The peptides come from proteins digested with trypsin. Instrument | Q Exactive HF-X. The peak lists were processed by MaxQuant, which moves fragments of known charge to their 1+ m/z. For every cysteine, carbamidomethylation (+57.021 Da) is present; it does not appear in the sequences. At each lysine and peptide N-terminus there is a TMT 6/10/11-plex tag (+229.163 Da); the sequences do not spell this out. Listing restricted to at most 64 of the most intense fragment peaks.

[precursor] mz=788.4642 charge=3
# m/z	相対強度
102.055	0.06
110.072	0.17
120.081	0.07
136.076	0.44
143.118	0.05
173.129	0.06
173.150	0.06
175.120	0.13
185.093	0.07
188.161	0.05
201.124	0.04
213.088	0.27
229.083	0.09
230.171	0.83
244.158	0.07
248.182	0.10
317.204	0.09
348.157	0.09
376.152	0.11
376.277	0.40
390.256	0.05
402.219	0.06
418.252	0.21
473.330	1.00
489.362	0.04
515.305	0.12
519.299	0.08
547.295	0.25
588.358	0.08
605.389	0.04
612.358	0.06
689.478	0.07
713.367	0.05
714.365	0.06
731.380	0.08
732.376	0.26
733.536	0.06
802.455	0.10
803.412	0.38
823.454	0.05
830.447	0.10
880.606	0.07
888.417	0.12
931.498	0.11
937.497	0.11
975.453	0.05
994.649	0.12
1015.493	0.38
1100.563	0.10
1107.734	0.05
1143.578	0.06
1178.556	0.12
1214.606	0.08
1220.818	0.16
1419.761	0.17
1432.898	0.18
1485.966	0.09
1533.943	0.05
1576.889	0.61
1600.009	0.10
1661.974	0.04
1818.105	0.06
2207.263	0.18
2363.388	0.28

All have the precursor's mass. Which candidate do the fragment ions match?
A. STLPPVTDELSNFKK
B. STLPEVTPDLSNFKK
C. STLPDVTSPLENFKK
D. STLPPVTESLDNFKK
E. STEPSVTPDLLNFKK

Answer: E (STEPSVTPDLLNFKK).

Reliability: high
Marked peaks:
imm. E	102.055
imm. F	120.081
tag ion	230.171
b1	317.204
y1	376.277
a2	390.256
b2	418.252
a3	519.299
b3	547.295
b5-H2O	713.367
b5	731.380
y2	733.536
a6	802.455
b6	830.447
y3	880.606
b7	931.498
y4	994.649
y5	1107.734
b9	1143.578
y6	1220.818
y8	1432.898
y9	1533.943
precursor	2363.388